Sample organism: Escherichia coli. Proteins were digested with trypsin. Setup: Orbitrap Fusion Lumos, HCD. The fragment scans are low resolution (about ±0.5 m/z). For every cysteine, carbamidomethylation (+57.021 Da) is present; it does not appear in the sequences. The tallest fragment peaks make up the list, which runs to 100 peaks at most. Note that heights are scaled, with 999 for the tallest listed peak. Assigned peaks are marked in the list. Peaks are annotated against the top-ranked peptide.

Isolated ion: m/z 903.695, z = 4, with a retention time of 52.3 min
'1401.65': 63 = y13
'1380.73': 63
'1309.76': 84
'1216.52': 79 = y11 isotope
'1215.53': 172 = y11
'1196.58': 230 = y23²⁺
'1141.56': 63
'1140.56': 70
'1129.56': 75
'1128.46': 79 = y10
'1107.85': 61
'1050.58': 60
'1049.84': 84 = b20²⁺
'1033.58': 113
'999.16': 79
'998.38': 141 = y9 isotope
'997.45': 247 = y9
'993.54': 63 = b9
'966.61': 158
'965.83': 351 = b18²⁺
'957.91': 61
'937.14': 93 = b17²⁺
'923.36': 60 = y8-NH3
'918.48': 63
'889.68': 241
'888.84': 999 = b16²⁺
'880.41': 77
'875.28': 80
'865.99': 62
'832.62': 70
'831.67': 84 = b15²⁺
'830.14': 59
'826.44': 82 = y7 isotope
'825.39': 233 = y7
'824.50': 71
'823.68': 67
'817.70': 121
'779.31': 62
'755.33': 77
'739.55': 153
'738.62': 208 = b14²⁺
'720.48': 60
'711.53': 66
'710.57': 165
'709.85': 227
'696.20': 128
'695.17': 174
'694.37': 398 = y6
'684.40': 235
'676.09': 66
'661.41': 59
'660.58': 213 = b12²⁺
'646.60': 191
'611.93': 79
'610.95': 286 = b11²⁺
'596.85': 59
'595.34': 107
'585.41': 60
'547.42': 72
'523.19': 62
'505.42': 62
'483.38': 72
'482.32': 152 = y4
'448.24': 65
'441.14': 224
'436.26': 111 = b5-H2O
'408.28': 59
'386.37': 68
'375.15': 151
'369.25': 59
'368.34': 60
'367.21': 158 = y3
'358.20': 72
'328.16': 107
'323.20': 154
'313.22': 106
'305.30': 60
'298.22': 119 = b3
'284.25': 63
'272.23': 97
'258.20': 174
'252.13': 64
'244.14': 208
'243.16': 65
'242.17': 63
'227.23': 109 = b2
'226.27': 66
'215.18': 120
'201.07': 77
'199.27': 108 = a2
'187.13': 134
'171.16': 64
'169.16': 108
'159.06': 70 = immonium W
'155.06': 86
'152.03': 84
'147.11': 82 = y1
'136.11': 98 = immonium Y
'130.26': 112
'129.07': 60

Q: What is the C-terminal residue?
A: Lysine, i.e. K.

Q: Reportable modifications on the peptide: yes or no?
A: No, there is none to report.

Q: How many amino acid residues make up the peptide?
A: 34 residues long.

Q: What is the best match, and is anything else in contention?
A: IIAVGHQHHLNVVGWNPGPALSVSMGDMPDDGYK - very strong

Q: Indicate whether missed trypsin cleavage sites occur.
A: None.

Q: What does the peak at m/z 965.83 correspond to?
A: m/z 965.83 corresponds to b18²⁺, i.e. the first 18 residues (IIAVGHQHHLNVVGWNPG), charge 2+.

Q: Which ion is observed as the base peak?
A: m/z 888.84 is due to b16²⁺, that is, the first 16 residues (IIAVGHQHHLNVVGWN), charge 2+.